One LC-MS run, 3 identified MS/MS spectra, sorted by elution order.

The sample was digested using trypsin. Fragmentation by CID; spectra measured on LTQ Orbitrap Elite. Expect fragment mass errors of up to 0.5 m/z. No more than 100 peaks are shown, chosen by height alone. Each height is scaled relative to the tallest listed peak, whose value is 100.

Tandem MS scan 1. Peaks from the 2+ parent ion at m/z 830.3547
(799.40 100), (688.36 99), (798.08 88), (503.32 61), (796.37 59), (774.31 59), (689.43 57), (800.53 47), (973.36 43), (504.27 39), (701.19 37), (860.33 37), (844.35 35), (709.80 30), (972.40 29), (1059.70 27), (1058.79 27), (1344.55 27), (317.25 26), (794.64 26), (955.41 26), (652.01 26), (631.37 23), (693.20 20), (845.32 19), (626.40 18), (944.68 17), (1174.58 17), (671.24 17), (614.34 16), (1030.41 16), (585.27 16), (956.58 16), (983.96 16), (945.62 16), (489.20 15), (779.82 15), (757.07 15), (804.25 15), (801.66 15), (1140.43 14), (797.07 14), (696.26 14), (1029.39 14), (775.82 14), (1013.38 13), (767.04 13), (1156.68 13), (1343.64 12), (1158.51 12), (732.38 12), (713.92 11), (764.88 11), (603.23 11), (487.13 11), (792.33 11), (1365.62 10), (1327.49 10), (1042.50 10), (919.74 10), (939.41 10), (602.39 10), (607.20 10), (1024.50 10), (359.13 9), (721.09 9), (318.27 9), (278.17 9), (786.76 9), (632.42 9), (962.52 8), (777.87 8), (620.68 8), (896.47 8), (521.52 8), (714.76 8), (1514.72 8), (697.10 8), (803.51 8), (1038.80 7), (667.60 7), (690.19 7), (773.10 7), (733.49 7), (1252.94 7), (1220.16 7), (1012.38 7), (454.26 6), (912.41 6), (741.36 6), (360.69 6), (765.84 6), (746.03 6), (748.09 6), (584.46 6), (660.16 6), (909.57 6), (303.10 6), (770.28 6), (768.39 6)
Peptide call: [+42.0106]-AEDEDNQQGQGEGLK (confident)
Explained intensity: 40%; Precursor neutral mass: 1658.695 Da
Annotation: 317.25 y3, 487.13 b4, 503.32 y5, 614.34 y6-NH3, 631.37 y6, 632.42 y6 isotope, 652.01 y12++, 688.36 y7, 689.43 y7 isotope, 709.80 y13++, 774.31 y14++, 799.40 y8-NH3, 800.53 y8-NH3 isotope, 844.35 b7, 845.32 b7 isotope, 955.41 b8-NH3, 956.58 b8-NH3 isotope, 972.40 b8, 1012.38 b9-NH3, 1029.39 b9, 1140.43 b10-NH3, 1343.64 b12

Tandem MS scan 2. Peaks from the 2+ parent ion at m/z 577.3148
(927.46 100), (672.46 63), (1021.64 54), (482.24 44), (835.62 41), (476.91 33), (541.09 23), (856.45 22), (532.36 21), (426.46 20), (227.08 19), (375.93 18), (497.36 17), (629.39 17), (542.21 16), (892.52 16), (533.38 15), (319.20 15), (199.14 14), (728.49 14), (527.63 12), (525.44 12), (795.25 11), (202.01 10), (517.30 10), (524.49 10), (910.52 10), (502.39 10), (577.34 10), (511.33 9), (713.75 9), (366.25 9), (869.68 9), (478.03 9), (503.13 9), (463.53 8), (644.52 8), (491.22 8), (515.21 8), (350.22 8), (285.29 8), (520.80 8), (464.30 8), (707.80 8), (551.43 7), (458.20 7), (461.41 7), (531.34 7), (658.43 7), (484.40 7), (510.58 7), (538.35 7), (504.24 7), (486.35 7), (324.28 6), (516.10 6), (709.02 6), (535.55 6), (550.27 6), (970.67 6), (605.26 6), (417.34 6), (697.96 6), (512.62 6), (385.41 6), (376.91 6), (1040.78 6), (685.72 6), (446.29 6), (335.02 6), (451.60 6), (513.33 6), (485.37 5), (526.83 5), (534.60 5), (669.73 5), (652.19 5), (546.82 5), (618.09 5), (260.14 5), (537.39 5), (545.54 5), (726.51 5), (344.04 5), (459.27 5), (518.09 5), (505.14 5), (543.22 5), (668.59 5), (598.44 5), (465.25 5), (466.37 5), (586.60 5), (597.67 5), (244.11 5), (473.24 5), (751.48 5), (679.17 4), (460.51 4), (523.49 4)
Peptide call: ILAKVFYGEN (confident)
Explained intensity: 42%; Precursor neutral mass: 1152.615 Da
Annotation: 199.14 a2, 227.08 b2, 244.11 y2-H2O, 319.20 y3, 426.46 b4, 482.24 y4, 525.44 b5, 629.39 y5, 672.46 b6, 728.49 y6, 835.62 b7, 856.45 y7, 892.52 b8, 910.52 y8-NH3, 927.46 y8, 1021.64 b9

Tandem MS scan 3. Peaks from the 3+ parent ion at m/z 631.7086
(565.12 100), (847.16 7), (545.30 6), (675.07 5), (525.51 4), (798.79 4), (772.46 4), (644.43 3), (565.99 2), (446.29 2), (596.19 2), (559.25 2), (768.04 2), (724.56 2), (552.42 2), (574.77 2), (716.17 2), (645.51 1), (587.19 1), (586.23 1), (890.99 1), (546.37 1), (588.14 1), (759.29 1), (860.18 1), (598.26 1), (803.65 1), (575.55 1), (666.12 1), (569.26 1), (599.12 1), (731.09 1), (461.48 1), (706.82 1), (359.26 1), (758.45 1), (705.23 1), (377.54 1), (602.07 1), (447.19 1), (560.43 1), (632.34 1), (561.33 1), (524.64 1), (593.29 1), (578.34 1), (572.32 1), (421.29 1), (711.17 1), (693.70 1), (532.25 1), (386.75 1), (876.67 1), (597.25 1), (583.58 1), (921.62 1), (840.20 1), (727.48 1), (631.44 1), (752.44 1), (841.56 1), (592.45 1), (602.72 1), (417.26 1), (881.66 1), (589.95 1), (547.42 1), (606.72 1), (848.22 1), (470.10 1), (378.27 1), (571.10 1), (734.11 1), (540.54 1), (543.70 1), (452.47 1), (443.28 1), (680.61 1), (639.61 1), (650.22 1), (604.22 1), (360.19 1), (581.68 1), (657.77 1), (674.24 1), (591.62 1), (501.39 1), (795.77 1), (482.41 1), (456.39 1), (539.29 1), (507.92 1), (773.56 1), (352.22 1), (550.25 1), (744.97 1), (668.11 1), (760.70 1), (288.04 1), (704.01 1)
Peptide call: SLPPIVKDASIQVVSAIR (fairly confident)
Explained intensity: 66%; Precursor neutral mass: 1892.104 Da
Annotation: 446.29 y4, 447.19 y4 isotope, 545.30 y5, 546.37 y5 isotope, 565.12 y16+++, 644.43 y6, 645.51 y6 isotope, 675.07 b13++, 772.46 y7, 773.56 y7 isotope, 798.79 y15++, 847.16 y16++